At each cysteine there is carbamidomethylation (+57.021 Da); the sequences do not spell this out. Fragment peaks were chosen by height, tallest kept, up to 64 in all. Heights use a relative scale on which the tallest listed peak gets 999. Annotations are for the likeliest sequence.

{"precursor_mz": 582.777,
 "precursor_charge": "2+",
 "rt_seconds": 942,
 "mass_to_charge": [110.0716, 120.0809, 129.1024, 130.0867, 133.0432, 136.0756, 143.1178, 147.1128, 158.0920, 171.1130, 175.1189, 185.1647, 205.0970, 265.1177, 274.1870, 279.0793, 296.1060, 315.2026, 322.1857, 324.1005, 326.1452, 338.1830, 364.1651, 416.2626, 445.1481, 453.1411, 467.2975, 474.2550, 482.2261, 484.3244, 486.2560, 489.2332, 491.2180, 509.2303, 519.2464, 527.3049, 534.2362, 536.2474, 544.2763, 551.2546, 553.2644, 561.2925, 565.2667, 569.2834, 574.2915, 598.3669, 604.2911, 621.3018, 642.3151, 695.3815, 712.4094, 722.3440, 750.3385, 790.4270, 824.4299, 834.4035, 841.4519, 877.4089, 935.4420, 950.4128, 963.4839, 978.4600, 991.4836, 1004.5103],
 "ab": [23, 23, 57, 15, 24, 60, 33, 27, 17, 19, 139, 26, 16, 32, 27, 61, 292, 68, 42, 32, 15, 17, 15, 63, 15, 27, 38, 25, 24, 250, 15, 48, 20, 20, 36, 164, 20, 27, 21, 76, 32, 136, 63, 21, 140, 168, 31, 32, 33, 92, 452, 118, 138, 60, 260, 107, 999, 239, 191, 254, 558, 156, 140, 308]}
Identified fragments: 175.1189 = y1, 274.1870 = y2, 484.3244 = y4, 598.3669 = y5, 712.4094 = y6, 841.4519 = y7, 1004.5103 = y8, 324.1005 = b2, 453.1411 = b3, 158.0920 = y1-NH3, 467.2975 = y4-NH3, 695.3815 = y6-NH3, 824.4299 = y7-NH3, 133.0432 = a1, 296.1060 = a2, 326.1452 = internal-NNP, 136.0756 = imm. Y
Putative peptide: CYENNPLVR
Posterior probability: 99%
Also possible: none in contention
Elemental formula: C49H77N15O16S
Monoisotopic mass: 1163.5393 Da
Measured neutral mass: 1163.539 Da
Order not fixed by the main ion series: P6-L7

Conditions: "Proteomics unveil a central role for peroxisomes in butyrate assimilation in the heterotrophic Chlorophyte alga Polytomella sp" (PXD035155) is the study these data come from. Taxonomy: Polytomella sp. SAG 198.80. Experimental condition: strain: SAG 198.80; material: cells; medium: HAP medium with acetate (1 gC/L); time: exponential growth phase. Digestion: trypsin. What were the spectra measured on? Q Exactive HF.